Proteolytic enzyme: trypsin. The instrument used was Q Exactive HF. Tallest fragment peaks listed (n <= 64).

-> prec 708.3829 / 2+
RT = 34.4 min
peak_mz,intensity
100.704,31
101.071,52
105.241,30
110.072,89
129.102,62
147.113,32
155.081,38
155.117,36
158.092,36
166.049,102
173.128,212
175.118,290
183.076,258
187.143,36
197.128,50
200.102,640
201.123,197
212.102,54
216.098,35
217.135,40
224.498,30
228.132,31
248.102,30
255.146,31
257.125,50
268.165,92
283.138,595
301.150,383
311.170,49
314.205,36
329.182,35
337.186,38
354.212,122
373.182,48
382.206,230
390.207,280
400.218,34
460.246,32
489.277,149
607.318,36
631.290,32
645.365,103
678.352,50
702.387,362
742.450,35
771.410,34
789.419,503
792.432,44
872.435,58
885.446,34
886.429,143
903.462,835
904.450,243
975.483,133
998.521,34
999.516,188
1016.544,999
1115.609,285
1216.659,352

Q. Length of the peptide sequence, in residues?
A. Length: 14 residues.

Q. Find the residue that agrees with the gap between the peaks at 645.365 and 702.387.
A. gap=57.022; residue=glycine (G); residue mass=57.021

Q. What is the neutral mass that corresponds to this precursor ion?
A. Mass (neutral) 1414.751 Da, computed as (m/z − 1.00728) × 2.

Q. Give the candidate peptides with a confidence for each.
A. AQTVLNSGGVVSQR (confidence 0.99)

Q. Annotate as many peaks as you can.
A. 175.118: y1, 390.207: y3, 489.277: y4, 645.365: y6, 702.387: y7, 789.419: y8, 903.462: y9, 1016.544: y10, 1115.609: y11, 1216.659: y12, 200.102: b2, 301.150: b3, 400.218: b4, 158.092: y1-NH3, 373.182: y3-NH3, 885.446: y9-H2O, 886.429: y9-NH3, 999.516: y10-NH3, 183.076: b2-NH3, 283.138: b3-H2O, 382.206: b4-H2O, 173.128: int. TV-CO, 201.123: int. TV, 216.098: int. SQ, 228.132: int. LN, 311.170: int. QTV-H2O, 314.205: int. TVL, 329.182: int. QTV, 101.071: Imm-Q